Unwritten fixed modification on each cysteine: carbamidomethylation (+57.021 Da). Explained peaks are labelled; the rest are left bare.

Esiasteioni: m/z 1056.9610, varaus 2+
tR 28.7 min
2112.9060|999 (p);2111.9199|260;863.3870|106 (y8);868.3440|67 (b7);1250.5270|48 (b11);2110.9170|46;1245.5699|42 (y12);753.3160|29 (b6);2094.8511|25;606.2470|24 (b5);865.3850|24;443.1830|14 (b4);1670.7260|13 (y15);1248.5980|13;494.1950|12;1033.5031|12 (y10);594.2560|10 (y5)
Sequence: GEQQYFDPDGIPTATEGCK
ID confidence: 90%
PTMs: only the fixed ones
Chemical formula: C90H133N23O34S
Theoretical neutral mass: 2111.9106 Da
Precursor mass error: -1.5 ppm
Bonds covered: 7 of 18
From protein: Mitochondrial genome maintenance protein MGM101 (PDIGIT_LOCUS13594, A0A9W4UP98)
Position in protein: 232-250
Taxon: Periconia digitata
Observed mass: 2111.907 Da

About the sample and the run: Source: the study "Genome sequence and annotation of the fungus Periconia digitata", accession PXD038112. Derived from Periconia digitata. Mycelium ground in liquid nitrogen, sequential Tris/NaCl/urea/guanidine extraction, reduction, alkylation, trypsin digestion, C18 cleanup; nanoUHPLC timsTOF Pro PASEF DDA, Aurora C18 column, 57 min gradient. The sample: strain: Y3 (CNCM I-4278); material: mycelium. Protease: trypsin. The instrument in this experiment was timsTOF Pro.